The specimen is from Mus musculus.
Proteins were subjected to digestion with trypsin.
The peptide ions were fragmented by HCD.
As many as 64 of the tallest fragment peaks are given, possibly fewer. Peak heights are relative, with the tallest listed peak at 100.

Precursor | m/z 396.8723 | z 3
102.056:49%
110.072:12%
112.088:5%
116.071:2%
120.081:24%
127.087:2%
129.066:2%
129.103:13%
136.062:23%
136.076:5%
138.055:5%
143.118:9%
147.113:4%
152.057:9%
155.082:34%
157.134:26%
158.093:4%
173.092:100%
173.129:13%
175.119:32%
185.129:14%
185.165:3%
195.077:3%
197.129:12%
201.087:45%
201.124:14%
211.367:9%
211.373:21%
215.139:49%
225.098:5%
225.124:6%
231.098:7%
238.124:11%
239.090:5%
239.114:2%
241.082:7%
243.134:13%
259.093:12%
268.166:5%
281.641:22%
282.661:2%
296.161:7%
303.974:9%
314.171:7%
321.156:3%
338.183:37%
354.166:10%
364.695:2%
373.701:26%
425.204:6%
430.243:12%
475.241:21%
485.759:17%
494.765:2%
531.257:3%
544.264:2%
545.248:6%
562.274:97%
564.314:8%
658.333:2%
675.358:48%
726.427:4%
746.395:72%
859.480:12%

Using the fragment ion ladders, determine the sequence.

At charge 3+, a precursor m/z of 396.8723 gives a neutral mass of 1187.595 Da.

The y ladder begins at 19.018 (water plus a proton) and is read from the C-terminus:
y1 175.119: +156.101 = R
y2 338.183: +163.064 = Y
y3 475.241: +137.058 = H
y4 562.274: +87.033 = S
y5 675.358: +113.084 = L/I
y6 746.395: +71.037 = A
y7 859.480: +113.085 = L/I
Intact peptide (MH+) less the final y ion: 329.12 = residues left unassigned

Combined: <329.12>LALSHYR. These steps give only the mass of each gap. Mass does not tell L from I, so L stands for either.

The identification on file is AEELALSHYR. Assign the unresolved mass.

AEE accounts for the 329.12 gap (calc. 329.122).
Peptide mass: 1187.593 Da (calculated).

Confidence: 99%
Ion assignments: Imm-E = 102.056; Imm-H = 110.072; Imm-R-NH3 = 112.088; Imm-Y = 136.076; LA-CO internal = 157.134; y1-NH3 = 158.093; a2 = 173.092; LS-CO internal = 173.129; y1 = 175.119; LA internal = 185.129; b2 = 201.087; LS internal = 201.124; EL-CO internal = 215.139; SH internal = 225.098; EL-H2O internal = 225.124; EE-CO internal = 231.098; y3 2+ = 238.124; EE-H2O internal = 241.082; EL internal = 243.134; EE internal = 259.093; y4 2+ = 281.641; ELA-H2O internal = 296.161; ELA internal = 314.171; y2-NH3 = 321.156; y2 = 338.183; y6-H2O 2+ = 364.695; y6 2+ = 373.701; b4-H2O = 425.204; y7 2+ = 430.243; y3 = 475.241; y8-H2O 2+ = 485.759; y8 2+ = 494.765; y4-H2O = 544.264; y4-NH3 = 545.248; y4 = 562.274; y5-NH3 = 658.333; y5 = 675.358; y6 = 746.395; y7 = 859.480